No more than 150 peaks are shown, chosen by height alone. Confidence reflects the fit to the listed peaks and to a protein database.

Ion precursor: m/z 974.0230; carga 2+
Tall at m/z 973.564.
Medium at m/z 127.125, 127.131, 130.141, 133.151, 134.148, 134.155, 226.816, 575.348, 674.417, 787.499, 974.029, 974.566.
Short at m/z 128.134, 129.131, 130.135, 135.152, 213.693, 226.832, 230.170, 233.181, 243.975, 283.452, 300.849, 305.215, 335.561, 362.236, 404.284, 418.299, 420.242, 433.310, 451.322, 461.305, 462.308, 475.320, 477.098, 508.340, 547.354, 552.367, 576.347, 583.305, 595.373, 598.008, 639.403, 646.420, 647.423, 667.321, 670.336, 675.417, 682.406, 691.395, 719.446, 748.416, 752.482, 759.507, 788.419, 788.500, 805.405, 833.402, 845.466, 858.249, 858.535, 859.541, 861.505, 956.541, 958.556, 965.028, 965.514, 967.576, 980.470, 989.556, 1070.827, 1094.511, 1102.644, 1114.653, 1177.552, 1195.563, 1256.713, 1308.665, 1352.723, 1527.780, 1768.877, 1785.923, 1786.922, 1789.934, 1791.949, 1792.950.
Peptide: (tmtpro)-DYSYFNTLSTK(tmtpro)
Estimated probability: 99%
Modifications: a TMTpro tag on the N-terminus and a TMTpro tag on K11
Elemental formula: C77[13C]14H137N15[15N]4O27
Mass error: +1.6 ppm
Share of listed intensity explained: 43%
Bond coverage: 10 of 10
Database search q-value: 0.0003
Observed mass: 1946.031 Da
Assigned peaks: 127.13 -> reporter ion; 127.13 -> reporter ion; 128.13 -> reporter ion; 129.13 -> reporter ion; 130.14 -> reporter ion; 130.14 -> reporter ion; 133.15 -> reporter ion; 134.15 -> reporter ion; 134.16 -> reporter ion; 135.15 -> reporter ion; 305.22 -> intact tag; 420.24 -> b1; 433.31 -> y1-18; 451.32 -> y1; 552.37 -> y2; 583.31 -> b2; 639.40 -> y3; 670.34 -> b3; 752.48 -> y4; 805.41 -> a4; 833.40 -> b4; 965.03 -> precursor-18^2+; 965.51 -> precursor-17^2+; 967.58 -> y6; 974.03 -> precursor^2+; 980.47 -> b5; 1094.51 -> b6; 1114.65 -> y7; 1177.55 -> b7-18; 1195.56 -> b7; 1308.67 -> b8

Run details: Proteins were subjected to digestion with trypsin. Spectra from Orbitrap Fusion Lumos.